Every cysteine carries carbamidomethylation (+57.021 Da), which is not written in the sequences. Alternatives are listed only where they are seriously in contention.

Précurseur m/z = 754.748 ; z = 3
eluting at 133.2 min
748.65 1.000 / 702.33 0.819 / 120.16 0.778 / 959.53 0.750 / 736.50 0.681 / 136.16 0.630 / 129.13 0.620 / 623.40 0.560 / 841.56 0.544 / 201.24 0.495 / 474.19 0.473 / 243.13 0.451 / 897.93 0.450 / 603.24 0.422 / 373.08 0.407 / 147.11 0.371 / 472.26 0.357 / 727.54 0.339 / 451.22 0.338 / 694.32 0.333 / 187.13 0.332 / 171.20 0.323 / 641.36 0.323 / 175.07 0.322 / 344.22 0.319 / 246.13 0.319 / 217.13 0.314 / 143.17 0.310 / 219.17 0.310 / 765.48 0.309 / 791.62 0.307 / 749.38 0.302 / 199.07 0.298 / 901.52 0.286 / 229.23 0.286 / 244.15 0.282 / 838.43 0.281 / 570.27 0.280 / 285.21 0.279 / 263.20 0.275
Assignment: QPLELVDM[+15.9949]VEKLDLYITVK [90%]
Modified residues: oxidation on M8
Calculated monoisotopic mass: 2261.2229 Da
Observed mass: 2261.222 Da
Residues the ladder does not order: Q1-E4, V6-D13, Y15-T17
Fragment ions: 147.11 -> y1, 246.13 -> y2, 623.40 -> y5, 736.50 -> y6, 841.56 -> y14++, 897.93 -> y15++, 129.13 -> y1-H2O, 229.23 -> y2-NH3, 136.16 -> Imm-Y

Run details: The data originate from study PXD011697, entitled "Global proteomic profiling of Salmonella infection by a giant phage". In terms of species, the sample is from Salmonella phage SPN3US. Conditions of this sample: material: cells; medium: M9CA medium with glucose. enzyme=trypsin. Spectra from Orbitrap Fusion Lumos. MS2 resolution: low (0.5 m/z tolerance).